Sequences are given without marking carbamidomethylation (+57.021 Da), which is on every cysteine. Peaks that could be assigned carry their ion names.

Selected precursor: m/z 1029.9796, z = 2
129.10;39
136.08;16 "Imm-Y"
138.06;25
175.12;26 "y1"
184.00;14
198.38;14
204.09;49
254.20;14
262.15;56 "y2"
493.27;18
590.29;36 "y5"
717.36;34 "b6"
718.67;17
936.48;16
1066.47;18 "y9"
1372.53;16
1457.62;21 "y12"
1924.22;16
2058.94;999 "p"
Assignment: GFQIRDFEYSPEAQESR, probability 90%
Modified residues: none | Formula: C90H131N25O31 | Monoisotopic mass: 2057.9443 Da | Precursor error: +0.2 ppm | Share of listed intensity explained: 83% | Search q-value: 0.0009 | Source protein: V-type proton ATPase subunit C (VatpC, C6ZDC2) | Protein positions: 251-267 | Organism: Brachypodium distachyon

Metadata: Sample source (organism): Brachypodium distachyon. Recorded for this sample: material: leaf; health: healthy; extract: co-immunoprecipitation eluate, in-gel trypsin digest. Cleavage enzyme: trypsin. Instrument used: Q Exactive HF. The software merged each recognised isotope cluster into one peak at charge 1.